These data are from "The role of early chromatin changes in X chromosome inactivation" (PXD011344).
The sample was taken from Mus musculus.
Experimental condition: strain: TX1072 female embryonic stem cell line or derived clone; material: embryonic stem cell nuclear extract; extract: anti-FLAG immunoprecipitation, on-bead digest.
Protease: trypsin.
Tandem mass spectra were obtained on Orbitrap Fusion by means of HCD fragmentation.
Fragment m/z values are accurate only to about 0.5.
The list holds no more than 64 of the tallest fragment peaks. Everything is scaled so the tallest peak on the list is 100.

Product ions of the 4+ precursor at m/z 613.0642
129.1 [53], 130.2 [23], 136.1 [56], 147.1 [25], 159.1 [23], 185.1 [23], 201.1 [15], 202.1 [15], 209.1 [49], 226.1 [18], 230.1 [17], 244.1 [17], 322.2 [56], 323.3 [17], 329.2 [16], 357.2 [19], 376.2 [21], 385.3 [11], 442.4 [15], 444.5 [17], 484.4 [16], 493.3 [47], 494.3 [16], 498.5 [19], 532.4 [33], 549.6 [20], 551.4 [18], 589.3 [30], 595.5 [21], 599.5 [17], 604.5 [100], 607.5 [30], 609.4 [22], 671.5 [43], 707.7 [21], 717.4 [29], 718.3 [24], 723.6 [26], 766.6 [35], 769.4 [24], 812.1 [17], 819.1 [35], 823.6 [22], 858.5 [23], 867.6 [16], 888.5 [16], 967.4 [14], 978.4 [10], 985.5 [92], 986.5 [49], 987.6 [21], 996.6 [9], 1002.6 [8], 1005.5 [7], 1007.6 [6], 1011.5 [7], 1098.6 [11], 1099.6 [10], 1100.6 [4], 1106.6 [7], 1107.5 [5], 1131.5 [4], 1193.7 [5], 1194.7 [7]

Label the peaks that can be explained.
147.1: y1 +K | 551.4: y5 | 376.2: y7^2 +SL | 888.5: y8 +H | 985.5: y9 +P | 493.3: y9^2 | 1098.6: y10 +L | 599.5: y11^2 +V | 671.5: y13^2 +GS | 766.6: y15^2 +SC | 823.6: y16^2 +N | 209.1: b2 +AH | 322.2: b3 +L | 532.4: b5 +PL | 589.3: b6 +G | 717.4: b7 +Q | 1005.5: b10 +SNS | 129.1: y1-H2O | 230.1: y2-H2O | 967.4: y9-H2O | 986.5: y9 isotope

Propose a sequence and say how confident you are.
{"AHLPLGQSNSCGSVLPHSLATMTK": "99%"}